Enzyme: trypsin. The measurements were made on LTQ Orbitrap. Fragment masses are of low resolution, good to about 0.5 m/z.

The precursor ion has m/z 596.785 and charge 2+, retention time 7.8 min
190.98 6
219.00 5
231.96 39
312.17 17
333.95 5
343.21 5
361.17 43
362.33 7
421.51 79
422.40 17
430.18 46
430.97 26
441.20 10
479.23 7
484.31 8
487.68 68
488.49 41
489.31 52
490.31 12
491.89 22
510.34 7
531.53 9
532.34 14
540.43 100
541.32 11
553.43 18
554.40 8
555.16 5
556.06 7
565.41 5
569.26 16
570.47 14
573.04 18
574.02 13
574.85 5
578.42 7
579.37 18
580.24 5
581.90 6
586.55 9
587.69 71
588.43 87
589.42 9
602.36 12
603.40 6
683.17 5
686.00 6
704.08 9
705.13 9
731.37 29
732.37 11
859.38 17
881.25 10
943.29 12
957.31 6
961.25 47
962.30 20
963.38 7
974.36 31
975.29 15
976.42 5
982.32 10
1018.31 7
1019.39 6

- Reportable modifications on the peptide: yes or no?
  No, nothing to report.

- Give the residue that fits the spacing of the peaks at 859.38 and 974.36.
  Measured gap 114.98 versus residue mass 115.03: a match to aspartate (D).

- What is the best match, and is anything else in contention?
  SMDQEIKEGR 0.99

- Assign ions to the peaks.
  190.98: a2
219.00: b2
231.96: y2
333.95: b3
343.21: y3-H2O
361.17: y3
362.33: y3 13C
430.18: y7 2+
487.68: y8 2+
489.31: y4
490.31: y4 13C
553.43: y9 2+
573.04: b5-H2O
587.69: parent-H2O 2+
602.36: y5
603.40: y5 13C
704.08: b6
731.37: y6
732.37: y6 13C
859.38: y7
943.29: b8-H2O
957.31: y8-NH3
961.25: b8
962.30: b8 13C
974.36: y8
975.29: y8 13C
1018.31: b9
1019.39: b9 13C

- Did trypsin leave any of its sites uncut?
  Total missed: 1 (after K7).

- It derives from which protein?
  Succinate dehydrogenase flavoprotein subunit (GJQ57_12940, A0A7X2HN46, Ralstonia pickettii), residues 297 to 306; the same sequence is also encoded elsewhere (other genes: 4).